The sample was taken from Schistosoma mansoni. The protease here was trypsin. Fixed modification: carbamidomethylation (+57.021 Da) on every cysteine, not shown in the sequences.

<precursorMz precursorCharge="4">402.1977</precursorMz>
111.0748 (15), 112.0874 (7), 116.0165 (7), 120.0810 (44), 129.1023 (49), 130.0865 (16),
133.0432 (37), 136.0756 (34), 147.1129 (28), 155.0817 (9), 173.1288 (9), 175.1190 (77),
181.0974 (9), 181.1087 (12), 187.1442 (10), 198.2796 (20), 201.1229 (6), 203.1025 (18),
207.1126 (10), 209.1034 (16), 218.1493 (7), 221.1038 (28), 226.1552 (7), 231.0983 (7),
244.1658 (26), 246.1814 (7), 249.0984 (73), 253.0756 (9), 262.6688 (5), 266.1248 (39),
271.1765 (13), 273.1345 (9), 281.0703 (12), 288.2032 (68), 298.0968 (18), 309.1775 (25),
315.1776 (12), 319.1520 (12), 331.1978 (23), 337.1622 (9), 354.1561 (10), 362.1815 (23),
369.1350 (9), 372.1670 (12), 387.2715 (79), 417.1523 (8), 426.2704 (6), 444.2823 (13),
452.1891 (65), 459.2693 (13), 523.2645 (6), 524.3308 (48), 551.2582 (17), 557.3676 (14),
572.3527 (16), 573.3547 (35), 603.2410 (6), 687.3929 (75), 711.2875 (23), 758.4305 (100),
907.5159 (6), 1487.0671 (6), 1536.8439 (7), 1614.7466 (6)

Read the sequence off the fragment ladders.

In neutral form, the 4+ precursor at m/z 402.1977 has a mass of 1604.762 Da.

y-ion ladder, read starting at the C-terminus, from H2O plus a proton (19.018):
y1 175.1190: +156.1012 = R
y2 288.2032: +113.0842 = L/I
y3 387.2715: +99.0683 = V
y4 524.3308: +137.0593 = H
y5 687.3929: +163.0621 = Y
y6 758.4305: +71.0376 = A
Delta (MH+ - last y): 847.34 = unidentified residues

b ladder as read from the N-terminus, with a proton (1.007) as the base:
b2 266.1248: +265.1175 = a gap consistent with H + Q
b3 337.1622: +71.0374 = A
b4 452.1891: +115.0269 = D
b5 551.2582: +99.0691 = V
b6 711.2875: +160.0293 = C(+57.02)

b 711.2875 plus y 758.4305 differs from the neutral mass plus two protons by 137.06 = H

Reading, N- to C-terminus: <gap 265.1175>ADVCHAYHVLR (unresolved stretches are given as masses). L is written for L/I.

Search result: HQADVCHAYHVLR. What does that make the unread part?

265.1175: HQ, 265.117 by calculation
The peptide's calculated mass is 1604.763 Da.

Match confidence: very strong
Ions assigned: 758.4305 = y6, 387.2715 = y3, 175.1190 = y1, 687.3929 = y5, 249.0984 = b2-NH3, 288.2032 = y2, 452.1891 = b4, 524.3308 = y4, 266.1248 = b2, 133.0432 = imm. C(cam), 136.0756 = imm. Y, 711.2875 = b6, 298.0968 = int(CH), 551.2582 = b5, 209.1034 = int(HA), 271.1765 = y2-NH3, 181.1087 = int(HA-CO), 319.1520 = b3-H2O, 372.1670 = int(HAY), 337.1622 = b3, 369.1350 = int(CHA), 112.0874 = imm. R-NH3, 523.2645 = a5, 262.6688 = y4++